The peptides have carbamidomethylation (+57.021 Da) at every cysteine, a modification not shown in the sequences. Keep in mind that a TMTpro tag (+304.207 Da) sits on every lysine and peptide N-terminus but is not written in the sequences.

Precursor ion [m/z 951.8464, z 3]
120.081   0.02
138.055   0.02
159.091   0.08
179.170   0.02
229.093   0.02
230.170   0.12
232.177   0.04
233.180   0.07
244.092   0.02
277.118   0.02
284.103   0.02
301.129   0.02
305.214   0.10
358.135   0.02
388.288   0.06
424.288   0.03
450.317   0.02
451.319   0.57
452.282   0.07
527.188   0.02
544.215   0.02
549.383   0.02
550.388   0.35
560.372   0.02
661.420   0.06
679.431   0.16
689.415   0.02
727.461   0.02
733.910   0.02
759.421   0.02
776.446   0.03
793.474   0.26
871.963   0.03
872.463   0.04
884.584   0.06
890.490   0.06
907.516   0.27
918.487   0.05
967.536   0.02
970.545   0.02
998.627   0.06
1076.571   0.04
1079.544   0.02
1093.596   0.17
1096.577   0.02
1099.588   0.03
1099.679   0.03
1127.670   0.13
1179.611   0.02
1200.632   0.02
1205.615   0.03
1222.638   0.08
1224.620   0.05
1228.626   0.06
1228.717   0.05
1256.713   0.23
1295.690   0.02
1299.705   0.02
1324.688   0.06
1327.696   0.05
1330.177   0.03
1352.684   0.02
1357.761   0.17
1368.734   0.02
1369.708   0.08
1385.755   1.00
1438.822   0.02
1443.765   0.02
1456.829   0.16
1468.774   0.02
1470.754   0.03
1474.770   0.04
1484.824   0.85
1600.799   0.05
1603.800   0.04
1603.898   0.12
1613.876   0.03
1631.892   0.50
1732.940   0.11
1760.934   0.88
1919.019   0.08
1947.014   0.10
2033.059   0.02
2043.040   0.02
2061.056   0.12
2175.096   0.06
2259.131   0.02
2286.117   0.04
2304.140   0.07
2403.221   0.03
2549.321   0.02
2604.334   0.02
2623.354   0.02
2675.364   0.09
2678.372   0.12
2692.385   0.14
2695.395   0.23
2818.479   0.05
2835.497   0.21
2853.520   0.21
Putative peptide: FKNEEEVFEWNNEVK
Assignment confidence: 0.99
Competing matches: none found
Elemental formula: C112[13C]21H200N24[15N]6O38
Precursor mass error: +0.3 ppm
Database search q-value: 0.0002
Protein match: Alpha-aminoadipic semialdehyde dehydrogenase (Aldh7a1, Q64057)
Precursor neutral mass: 2852.517 Da
Residues whose order the peaks leave open: none
Assigned peaks: b6 (1385.755) | b9 (1760.934) | b7 (1484.824) | y1 (451.319) | b8 (1631.892) | y2 (550.388) | y5 (907.516) | y4 (793.474) | b5 (1256.713) | precursor (2853.520) | y6 (1093.596) | a6 (1357.761) | a7 (1456.829) | y3 (679.431) | b4 (1127.670) | a8 (1603.898) | b11 (2061.056) | a9 (1732.940) | b10 (1947.014) | cleaved tag (305.214) | imm W (159.091) | y8 (1369.708) | a10 (1919.019) | y7 (1222.638) | b13 (2304.140) | b1 (452.282) | b2 (884.584) | y5-NH3 (890.490) | b3 (998.627) | b12 (2175.096) | y3-H2O (661.420) | a5 (1228.717) | y6-NH3 (1076.571) | b9-NH3^2 (872.463) | b13-H2O (2286.117) | b14 (2403.221) | a4 (1099.679) | y4-NH3 (776.446) | y7-NH3 (1205.615) | b8-H2O (1613.876) | b9-H2O^2 (871.963) | a1 (424.288) | internal NNE (358.135) | imm F (120.081) | b12-NH3^2 (1079.544) | y8-NH3 (1352.684) | internal NN (229.093) | internal WN (301.129) | b11-H2O (2043.040) | y9 (1468.774) | internal EWNN (544.215) | b6-NH3 (1368.734) | b7-H2O^2 (733.910) | internal NE (244.092) | internal FE (277.118) | a11 (2033.059)

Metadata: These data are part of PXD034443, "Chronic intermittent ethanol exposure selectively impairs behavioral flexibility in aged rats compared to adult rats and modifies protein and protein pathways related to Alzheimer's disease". Sample from Rattus norvegicus. Experimental condition: material: hippocampus; time: aged (70 weeks old at start); tmt mix: ethanol gavage and water gavage rats; fraction: 1. The protein sample was treated with trypsin for digestion. Which instrument? Q Exactive HF.